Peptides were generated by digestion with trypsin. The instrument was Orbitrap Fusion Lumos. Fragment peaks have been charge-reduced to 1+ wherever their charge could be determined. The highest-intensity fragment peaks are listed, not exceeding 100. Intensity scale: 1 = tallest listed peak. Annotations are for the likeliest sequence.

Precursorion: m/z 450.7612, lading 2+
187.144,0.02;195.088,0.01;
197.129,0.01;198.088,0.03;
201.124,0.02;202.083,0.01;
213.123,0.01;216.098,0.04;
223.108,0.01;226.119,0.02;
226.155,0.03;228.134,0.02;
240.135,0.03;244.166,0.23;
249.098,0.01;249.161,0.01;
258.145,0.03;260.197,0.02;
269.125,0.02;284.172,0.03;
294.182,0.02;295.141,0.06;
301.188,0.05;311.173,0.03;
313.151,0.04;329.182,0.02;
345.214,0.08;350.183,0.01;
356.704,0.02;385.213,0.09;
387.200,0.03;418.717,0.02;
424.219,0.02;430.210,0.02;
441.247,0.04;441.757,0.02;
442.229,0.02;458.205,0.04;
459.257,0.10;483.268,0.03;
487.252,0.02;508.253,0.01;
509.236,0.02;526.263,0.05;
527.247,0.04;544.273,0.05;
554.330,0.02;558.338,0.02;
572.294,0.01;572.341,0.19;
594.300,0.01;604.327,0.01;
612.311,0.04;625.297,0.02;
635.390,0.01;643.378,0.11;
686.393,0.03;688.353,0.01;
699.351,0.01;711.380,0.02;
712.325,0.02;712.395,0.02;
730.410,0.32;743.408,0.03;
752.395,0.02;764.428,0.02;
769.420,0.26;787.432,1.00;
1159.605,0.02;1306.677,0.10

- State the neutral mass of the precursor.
  899.508 Da [(m/z − 1.00728) × 2].

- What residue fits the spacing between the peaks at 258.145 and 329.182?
  Observed 71.037, residue mass 71.037, matched to alanine (A).

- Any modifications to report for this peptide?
  Modifications to report: none.

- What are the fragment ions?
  {"244.166": "y2+", "345.214": "y3+", "459.257": "y4+", "572.341": "y5+", "643.378": "y6+", "730.410": "y7+", "787.432": "y8+", "258.145": "b3+", "329.182": "b4+", "226.155": "y2-H2O+", "441.247": "y4-H2O+", "442.229": "y4-NH3+", "554.330": "y5-H2O+", "712.395": "y7-H2O+", "356.704": "y7-H2O++", "769.420": "y8-H2O+", "385.213": "y8-H2O++", "240.135": "b3-H2O+", "311.173": "b4-H2O+", "301.188": "a4+", "441.757": "prec-H2O++", "198.088": "NT-H2O internal", "216.098": "NT internal", "228.134": "LN internal", "295.141": "NTP-H2O internal", "313.151": "NTP internal"}

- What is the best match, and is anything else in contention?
  IGSALNTPK
Assignment confidence: confident, 99%

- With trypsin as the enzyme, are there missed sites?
  None were missed.

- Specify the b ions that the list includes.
  b3 and b4.